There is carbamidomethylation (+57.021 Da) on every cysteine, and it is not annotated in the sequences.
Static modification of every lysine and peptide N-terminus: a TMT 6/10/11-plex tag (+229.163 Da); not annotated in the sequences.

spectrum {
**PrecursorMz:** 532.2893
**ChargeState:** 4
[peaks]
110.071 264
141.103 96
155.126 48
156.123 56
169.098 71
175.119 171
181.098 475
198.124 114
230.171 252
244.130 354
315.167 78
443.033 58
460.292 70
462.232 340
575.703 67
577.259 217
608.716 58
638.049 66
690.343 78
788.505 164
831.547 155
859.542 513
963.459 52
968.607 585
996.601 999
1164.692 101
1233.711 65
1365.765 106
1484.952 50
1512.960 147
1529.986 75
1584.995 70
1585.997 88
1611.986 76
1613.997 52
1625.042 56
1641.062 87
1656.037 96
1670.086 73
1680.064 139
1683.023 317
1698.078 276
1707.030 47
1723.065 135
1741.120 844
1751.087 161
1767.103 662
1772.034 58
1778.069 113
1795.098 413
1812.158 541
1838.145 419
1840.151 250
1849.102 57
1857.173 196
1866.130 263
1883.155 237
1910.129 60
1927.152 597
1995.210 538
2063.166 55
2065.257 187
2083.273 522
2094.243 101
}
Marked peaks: 110.071 -> H immonium | 175.119 -> y(1) | 230.171 -> cleaved tag | 462.232 -> y(4) | 577.259 -> y(5) | 690.343 -> y(6) | 788.505 -> b(3) | 831.547 -> a(4) | 859.542 -> b(4) | 968.607 -> a(5) | 996.601 -> b(5) | 1164.692 -> b(7) | 1233.711 -> b(8)-18 | 1365.765 -> b(9)
Interpretation: SNKAHPASNAIDGTER
Est. probability: 0.99
Molecular formula: C83[13C]8H150N26[15N]2O30 | Mass error: -0.0 ppm | Explained intensity: 29% | Neutral mass: 2125.128 Da | Order taken from the database: S1-K3, P6-A7, S8-N9, G13-E15

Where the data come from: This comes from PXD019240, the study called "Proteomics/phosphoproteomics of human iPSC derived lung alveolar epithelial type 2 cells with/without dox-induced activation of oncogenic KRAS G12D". Sample organism: Homo sapiens. The sample: strain: iPSC line with NKX2-1 GFP and SFTPC tdTomato reporters; material: iPSC-derived alveolar epithelial type 2 cells; genotype: doxycycline-inducible KRAS G12D in AAVS1; extract: whole proteome; tmt mix: doxycycline vs vehicle. The enzyme used for digestion was trypsin. Recorded on Q Exactive HF-X. Peaks come from MaxQuant's processed lists, in which most multiply charged fragments are given as 1+.